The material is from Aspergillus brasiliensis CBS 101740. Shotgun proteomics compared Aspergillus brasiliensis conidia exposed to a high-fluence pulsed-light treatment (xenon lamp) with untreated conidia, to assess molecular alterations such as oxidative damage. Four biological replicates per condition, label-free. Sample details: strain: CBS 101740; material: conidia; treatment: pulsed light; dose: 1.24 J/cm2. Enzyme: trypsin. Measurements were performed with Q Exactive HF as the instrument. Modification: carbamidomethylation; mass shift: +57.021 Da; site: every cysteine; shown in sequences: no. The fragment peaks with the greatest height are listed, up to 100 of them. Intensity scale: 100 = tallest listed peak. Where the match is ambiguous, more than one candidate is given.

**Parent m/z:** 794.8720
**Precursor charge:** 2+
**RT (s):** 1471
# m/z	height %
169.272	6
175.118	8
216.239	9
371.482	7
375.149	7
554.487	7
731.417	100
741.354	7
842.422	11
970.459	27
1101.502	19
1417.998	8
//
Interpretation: ASDTLMGATSQDVHR
ID confidence: 0.90
Modifications: none
Theoretical neutral mass: 1587.7311 Da
Intensity explained: 37%
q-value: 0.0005
Protein match: Uncharacterized protein (ASPBRDRAFT_452865, A0A1L9US92)
Position in protein: 94-108
Neutral mass: 1587.729 Da
Marked peaks:
970.46 → y9
1101.50 → y10
842.42 → y7
175.12 → y1
375.15 → b4
741.35 → y6